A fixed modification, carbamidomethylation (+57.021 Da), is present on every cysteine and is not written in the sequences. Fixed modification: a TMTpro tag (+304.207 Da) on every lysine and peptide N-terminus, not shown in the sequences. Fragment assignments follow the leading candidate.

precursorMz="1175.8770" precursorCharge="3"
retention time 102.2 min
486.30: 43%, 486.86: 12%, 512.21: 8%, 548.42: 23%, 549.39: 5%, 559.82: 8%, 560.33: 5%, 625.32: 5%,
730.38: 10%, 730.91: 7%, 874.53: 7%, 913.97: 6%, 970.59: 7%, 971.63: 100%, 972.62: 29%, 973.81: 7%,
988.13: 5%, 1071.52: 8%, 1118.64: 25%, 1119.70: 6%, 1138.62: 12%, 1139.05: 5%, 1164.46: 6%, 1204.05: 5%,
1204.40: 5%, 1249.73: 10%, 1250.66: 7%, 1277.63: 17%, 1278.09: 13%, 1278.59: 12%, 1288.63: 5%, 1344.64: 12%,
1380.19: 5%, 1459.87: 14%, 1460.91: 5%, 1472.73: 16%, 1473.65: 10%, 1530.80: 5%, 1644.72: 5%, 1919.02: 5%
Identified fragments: y2 +PK 548.42, y5 +PND 874.53, y6 +P 971.63, y7 +F 1118.64, y7²⁺ 559.82, y8 +M 1249.73, y8²⁺ 625.32, y10 +PI 1459.87, y10²⁺ 730.38, b6 1071.52, b8 +CI 1344.64, b9 +Q 1472.73, b11 +GD 1644.72, b17²⁺ 1204.05, b18²⁺ +F 1277.63, b2-H2O or y6²⁺ 486.30, b16²⁺ or y17-H2O²⁺ 1138.62, y2 iso1 549.39, y6 iso1 972.62, y7 iso1 1119.70, y8 iso1 1250.66, y10 iso1 1460.91, b9 iso1 1473.65
Best hit: AQCDEYCIQGDNCFPIMFPPNDPK picked at isotope +1 [0.70]; alternatively AQCDEYCIQGDN[Deamidated]CFPIMFPPNDPK [0.10]; alternatively anything else [0.20]
Precursor neutral mass: 3524.609 Da (M+1 peak)

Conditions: Sample organism: Macaca mulatta. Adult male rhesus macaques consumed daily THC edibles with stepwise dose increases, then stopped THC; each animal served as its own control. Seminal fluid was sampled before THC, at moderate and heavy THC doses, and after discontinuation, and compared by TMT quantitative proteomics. Experimental condition: run type: fraction series; material: seminal fluid; mixed conditions: pre-THC, moderate THC, heavy THC and post-discontinuation samples plus pooled reference. The peptides come from proteins digested with trypsin. Data acquired on Orbitrap Fusion. MS2 resolution: low (0.5 m/z tolerance).